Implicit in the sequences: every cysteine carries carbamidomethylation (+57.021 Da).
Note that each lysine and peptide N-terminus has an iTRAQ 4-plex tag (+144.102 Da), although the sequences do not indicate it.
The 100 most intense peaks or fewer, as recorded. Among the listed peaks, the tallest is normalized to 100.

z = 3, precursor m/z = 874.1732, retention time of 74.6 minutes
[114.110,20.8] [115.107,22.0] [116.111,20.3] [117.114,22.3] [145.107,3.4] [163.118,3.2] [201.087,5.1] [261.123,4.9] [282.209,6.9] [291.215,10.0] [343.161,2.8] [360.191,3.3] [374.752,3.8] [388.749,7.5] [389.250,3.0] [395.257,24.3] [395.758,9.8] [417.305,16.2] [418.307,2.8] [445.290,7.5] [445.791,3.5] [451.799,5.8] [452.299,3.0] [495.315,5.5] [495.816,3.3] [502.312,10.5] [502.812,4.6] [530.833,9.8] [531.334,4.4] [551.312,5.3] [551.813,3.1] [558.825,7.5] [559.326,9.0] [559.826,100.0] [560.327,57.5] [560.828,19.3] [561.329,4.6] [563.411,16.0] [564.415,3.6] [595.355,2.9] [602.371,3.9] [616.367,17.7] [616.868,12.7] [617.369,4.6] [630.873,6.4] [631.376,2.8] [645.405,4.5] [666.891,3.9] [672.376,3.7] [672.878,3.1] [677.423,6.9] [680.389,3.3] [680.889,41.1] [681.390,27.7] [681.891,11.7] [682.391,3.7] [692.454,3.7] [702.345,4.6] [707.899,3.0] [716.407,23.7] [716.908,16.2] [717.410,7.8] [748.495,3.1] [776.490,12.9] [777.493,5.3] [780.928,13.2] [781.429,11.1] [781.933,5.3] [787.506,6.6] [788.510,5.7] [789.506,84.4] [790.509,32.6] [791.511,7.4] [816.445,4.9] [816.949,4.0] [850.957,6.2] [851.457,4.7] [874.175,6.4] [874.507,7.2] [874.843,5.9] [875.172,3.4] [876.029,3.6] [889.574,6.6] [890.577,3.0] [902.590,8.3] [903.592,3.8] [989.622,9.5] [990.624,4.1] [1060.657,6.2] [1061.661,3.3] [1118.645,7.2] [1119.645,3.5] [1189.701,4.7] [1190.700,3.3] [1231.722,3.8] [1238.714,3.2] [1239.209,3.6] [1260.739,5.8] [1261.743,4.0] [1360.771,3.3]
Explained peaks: 559.826 is b7^2, 789.506 is y4, 560.327 is b7^2 13C, 680.889 is b9^2, 790.509 is y4 13C, 681.390 is b9^2 13C, 395.257 is y4^2, 716.407 is b10^2, 117.114 is reporter, 115.107 is reporter, 114.110 is reporter, 116.111 is reporter, 560.828 is b7^2 13C2, 616.367 is b8^2, 716.908 is b10^2 13C, 417.305 is b1, 563.411 is y2, 780.928 is b11^2, 776.490 is b4, 616.868 is b8^2 13C, 681.891 is b9^2 13C2, 781.429 is b11^2 13C, 502.312 is b6^2, 291.215 is y1, 395.758 is y4^2 13C, 530.833 is y7^2, 989.622 is y6, 902.590 is y5, 717.410 is b10^2 13C2, 445.290 is b5^2, 388.749 is b4^2, 791.511 is y4 13C2, 874.507 is prec^3 13C, 1118.645 is b7, 282.209 is y2^2, 677.423 is b3, 889.574 is b5, 874.175 is prec^3, 630.873 is y9^2, 850.957 is b13-H2O^2, 1060.657 is y7, 874.843 is prec^3 13C2, 1260.739 is y9, 451.799 is y5^2, 495.315 is y6^2, 551.312 is b7-NH3^2, 777.493 is b4 13C, 781.933 is b11^2 13C2, 201.087 is EA internal, 261.123 is PY internal, 816.445 is b12^2, 1189.701 is y8, 851.457 is b13-H2O^2 13C, 561.329 is b7^2 13C3, 502.812 is b6^2 13C, 702.345 is PYVLND internal, 617.369 is b8^2 13C2, 531.334 is y7^2 13C, 990.624 is y6 13C, 816.949 is b12^2 13C, 1261.743 is y9 13C, 903.592 is y5 13C, 1231.722 is b8, 682.391 is b9^2 13C3, 692.454 is y3, 672.376 is b9-NH3^2, 564.415 is y2 13C, 1119.645 is b7 13C, 445.791 is b5^2 13C, 875.172 is prec^3 13C3, 360.191 is PYV internal, 1190.700 is y8 13C, 1360.771 is b9, 495.816 is y6^2 13C, 1061.661 is y7 13C, 672.878 is b9-NH3^2 13C, 551.813 is b7-NH3^2 13C, 748.495 is a4, 452.299 is y5^2 13C, 389.250 is b4^2 13C, 890.577 is b5 13C, 707.899 is b10-NH3^2, 595.355 is y8^2, 418.307 is b1 13C, 343.161 is LND internal, 631.376 is y9^2 13C
Top hit: KPYVLNDLEAEASLPEKK 99%
Chemical formula: C108[13C]12H198N26[15N]4O34
Error: +0.3 ppm
Intensity explained: 94%
Backbone bonds with an ion: 16 of 17
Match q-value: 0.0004
From protein: Nucleolar protein 16 (NOP16, Q9Y3C1)
Order not shown by the fragments: P2-Y3

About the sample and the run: Sample source (organism): Homo sapiens. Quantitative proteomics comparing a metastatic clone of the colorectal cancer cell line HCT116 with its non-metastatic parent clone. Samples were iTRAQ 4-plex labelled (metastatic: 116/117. Conditions of this sample: strain: HCT116; material: cells; health: colorectal cancer; itraq mix: metastatic clone (116, 117) vs non-metastatic parent clone (114, 115). The protein sample was treated with trypsin for digestion. Spectra from LTQ Orbitrap Velos.